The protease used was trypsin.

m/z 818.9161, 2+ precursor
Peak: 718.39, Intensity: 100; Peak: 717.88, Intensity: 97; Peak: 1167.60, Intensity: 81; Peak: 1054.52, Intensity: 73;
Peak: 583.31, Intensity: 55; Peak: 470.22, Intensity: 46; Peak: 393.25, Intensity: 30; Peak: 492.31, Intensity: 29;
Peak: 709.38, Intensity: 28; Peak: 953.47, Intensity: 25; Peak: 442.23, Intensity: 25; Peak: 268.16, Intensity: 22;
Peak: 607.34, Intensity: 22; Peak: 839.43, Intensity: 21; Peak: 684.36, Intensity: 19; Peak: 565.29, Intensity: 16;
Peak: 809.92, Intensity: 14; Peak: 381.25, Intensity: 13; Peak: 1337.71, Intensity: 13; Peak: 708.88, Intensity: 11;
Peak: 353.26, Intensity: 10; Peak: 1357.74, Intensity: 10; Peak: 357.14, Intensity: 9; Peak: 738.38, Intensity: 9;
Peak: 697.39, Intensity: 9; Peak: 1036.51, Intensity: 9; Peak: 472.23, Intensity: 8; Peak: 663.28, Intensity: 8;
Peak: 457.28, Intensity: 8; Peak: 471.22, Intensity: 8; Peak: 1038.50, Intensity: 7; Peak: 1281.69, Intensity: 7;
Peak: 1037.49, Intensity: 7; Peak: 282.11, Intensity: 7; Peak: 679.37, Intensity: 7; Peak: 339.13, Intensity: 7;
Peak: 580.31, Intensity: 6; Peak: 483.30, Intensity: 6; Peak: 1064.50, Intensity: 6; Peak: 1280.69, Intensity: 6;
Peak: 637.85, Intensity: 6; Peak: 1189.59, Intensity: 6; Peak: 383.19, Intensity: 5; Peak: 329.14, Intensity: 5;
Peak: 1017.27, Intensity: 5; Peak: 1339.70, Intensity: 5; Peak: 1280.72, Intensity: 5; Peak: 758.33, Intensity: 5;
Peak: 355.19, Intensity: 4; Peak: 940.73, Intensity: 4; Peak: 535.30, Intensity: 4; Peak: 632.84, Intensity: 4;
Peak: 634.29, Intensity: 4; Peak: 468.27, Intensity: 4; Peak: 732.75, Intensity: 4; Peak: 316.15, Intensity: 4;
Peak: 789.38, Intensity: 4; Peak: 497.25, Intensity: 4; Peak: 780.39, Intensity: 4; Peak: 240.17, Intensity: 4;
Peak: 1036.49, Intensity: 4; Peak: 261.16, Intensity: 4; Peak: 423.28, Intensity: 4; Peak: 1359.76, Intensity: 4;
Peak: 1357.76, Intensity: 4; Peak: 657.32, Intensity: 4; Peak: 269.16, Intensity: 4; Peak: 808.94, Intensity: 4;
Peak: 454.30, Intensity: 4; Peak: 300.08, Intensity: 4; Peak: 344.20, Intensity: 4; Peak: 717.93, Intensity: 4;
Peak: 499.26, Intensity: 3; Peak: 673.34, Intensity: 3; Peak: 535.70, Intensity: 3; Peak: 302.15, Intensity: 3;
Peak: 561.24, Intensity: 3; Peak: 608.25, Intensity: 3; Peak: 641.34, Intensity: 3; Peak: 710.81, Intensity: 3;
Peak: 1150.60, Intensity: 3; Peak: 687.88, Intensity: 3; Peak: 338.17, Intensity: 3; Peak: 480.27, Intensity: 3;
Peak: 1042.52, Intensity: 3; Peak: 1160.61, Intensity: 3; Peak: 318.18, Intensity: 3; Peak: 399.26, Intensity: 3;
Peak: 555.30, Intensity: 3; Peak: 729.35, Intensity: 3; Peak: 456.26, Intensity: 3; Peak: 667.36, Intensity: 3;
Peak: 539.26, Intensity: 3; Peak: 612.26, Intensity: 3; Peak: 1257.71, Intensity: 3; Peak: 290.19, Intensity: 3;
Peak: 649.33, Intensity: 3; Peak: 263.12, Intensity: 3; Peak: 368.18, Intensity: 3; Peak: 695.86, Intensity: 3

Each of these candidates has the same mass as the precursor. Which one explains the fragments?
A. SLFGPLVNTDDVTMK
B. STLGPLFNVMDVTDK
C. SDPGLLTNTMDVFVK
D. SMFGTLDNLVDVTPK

Option C, SDPGLLTNTMDVFVK. Ion matches (b and y): 0 for A, 0 for B, 15 for C and 0 for D.

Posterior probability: 99%
Ions assigned:
ion	m/z
y(3)+	393.25
y(4)+	492.31
y(5)+	607.34
y(6)+	738.38
y(7)+	839.43
y(8)+	953.47
y(9)+	1054.52
y(10)+	1167.60
y(11)+	1280.69
y(12)+	1337.71
y(13)++	717.88
b(4)+	357.14
b(5)+	470.22
b(6)+	583.31
b(7)+	684.36
y(9)-H2O+	1036.51
y(9)-NH3+	1037.49
y(13)-H2O++	708.88
y(13)-NH3++	709.38
b(3)-H2O+	282.11
b(4)-H2O+	339.13
b(6)-H2O+	565.29
b(8)-H2O+	780.39
a(4)+	329.14
a(5)+	442.23
int(PGL)	268.16
int(PGLL)	381.25
y(13)++ M+1	718.39
y(11)+ M+1	1281.69